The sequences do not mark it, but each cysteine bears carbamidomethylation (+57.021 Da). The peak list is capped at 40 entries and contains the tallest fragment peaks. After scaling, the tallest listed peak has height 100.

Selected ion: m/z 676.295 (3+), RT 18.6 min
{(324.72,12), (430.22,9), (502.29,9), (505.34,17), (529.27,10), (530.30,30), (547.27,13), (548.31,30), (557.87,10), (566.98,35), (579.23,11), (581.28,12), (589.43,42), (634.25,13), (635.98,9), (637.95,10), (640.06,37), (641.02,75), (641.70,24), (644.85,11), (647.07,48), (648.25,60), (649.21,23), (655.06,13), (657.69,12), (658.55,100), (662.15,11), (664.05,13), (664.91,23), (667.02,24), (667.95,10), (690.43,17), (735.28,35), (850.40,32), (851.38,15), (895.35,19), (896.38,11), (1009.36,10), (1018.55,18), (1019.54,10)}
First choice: ALTAHSPGDPANCSPDNM[Oxidation]R - fairly high, 90%
Chemical formula: C80H127N27O31S2; Matched intensity: 47%; Bonds covered: 6 of 18; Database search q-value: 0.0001; Protein: COP-II coat subunit (CHLRE_02g091150v5, A0A2K3E191); Precursor neutral mass: 2025.863 Da
Assignments:
324.72	y5^2+
505.34	y8^2+
557.87	b12-H2O^2+ or y15^3+
566.98	b12^2+
581.28	b6
589.43	y10^2+
637.95	b13-H2O^2+ or y11-H2O^2+
647.07	b13^2+ or y11^2+
648.25	y5
649.21	y5 iso1
690.43	b14^2+
735.28	y6
850.40	b9
851.38	b9 iso1
895.35	y7
896.38	y7 iso1
1009.36	y8
1018.55	b11
1019.54	b11 iso1

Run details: The sample derives from Chlamydomonas reinhardtii. Sample conditions: run type: fraction series; material: whole cells; fraction: 50. Digestion enzyme: trypsin. How were the ions fragmented? By CID. MS2 resolution: low (0.5 m/z tolerance).